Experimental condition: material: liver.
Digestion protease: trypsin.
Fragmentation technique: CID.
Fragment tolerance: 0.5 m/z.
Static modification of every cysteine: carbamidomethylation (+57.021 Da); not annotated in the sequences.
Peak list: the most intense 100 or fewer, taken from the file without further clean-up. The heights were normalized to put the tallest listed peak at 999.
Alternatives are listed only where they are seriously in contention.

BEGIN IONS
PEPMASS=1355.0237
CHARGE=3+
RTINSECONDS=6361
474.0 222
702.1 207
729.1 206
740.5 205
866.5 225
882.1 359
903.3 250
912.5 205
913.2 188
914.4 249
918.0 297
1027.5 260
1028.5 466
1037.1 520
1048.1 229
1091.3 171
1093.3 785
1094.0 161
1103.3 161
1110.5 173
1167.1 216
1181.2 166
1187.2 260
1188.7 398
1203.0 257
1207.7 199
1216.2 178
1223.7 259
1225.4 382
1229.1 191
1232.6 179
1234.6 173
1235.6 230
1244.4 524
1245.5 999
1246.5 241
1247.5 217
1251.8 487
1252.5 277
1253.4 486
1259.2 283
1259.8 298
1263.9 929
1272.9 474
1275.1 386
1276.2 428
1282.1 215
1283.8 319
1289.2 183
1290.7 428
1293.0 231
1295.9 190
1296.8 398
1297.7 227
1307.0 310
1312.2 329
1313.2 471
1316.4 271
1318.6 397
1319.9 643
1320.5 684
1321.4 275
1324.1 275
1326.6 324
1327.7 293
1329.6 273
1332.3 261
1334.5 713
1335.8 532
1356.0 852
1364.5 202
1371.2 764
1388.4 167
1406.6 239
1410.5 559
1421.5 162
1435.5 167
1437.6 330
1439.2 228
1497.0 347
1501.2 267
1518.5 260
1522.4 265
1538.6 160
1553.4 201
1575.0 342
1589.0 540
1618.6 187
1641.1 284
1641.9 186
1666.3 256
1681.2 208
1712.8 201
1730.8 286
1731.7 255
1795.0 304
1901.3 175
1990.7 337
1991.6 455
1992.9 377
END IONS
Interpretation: LGPNSGQQPGEPLADGLVFLPATLAFN[+0.9840]LGCDPLEVGELR
Confidence: 0.45
Competing matches: LGPN[+0.9840]SGQQPGEPLADGLVFLPATLAFNLGCDPLEVGELR (confidence 0.10); LGPNSGQQ[+0.9840]PGEPLADGLVFLPATLAFNLGCDPLEVGELR (confidence 0.05); LGPNSGQ[+0.9840]QPGEPLADGLVFLPATLAFNLGCDPLEVGELR (confidence 0.05)
The doubt is over which residue is modified.
Measured neutral mass: 4062.049 Da
Ion assignments (best match): 474.0 (y4), 912.5 (y8), 1027.5 (y9), 1037.1 (y19^2), 1093.3 (y20^2), 1167.1 (y21^2), 1187.2 (b24^2), 1244.4 (y11), 1272.9 (y23^2), 1329.6 (b14-NH3), 1410.5 (b28^2), 1712.8 (b18-H2O), 1730.8 (b18), 1731.7 (b18+i)